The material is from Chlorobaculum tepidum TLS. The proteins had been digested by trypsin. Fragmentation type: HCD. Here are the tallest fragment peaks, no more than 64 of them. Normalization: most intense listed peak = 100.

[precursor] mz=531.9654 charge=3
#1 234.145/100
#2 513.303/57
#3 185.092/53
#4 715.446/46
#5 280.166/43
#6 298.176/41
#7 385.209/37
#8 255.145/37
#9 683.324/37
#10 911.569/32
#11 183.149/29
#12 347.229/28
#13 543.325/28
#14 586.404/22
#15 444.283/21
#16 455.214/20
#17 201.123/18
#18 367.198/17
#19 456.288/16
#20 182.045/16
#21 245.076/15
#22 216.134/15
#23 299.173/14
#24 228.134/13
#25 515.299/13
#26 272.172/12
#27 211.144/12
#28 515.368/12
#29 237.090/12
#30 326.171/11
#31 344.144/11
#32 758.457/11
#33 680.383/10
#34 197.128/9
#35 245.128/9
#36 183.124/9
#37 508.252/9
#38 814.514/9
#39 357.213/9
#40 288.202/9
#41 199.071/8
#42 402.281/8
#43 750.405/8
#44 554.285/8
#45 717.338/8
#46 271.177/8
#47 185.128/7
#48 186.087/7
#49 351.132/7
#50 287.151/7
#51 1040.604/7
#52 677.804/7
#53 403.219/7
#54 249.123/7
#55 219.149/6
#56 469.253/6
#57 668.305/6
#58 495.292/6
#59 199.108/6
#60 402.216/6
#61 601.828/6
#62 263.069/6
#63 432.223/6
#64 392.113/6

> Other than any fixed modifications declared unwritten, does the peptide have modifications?
No, nothing to report.

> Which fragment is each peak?
y(3) 402.281
y(4) 515.368
y(5) 586.404
y(6) 715.446
y(7) 814.514
y(8) 911.569
y(8) 2+ 456.288
y(9) 1040.604
b(2) 211.144
b(3) 326.171
b(4) 455.214
b(5) 554.285
b(6) 683.324
a(2) 183.149
a(3) 298.176
DEV internal 344.144

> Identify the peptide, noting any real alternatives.
PIDEVEPVEAIVKR, 0.99

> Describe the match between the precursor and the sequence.
-1.9 ppm, based on a calculated m/z of 531.9664.

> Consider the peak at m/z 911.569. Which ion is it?
The peak at m/z 911.569 is the ion y(8), which here means the last 8 residues (PVEAIVKR), charge 1+.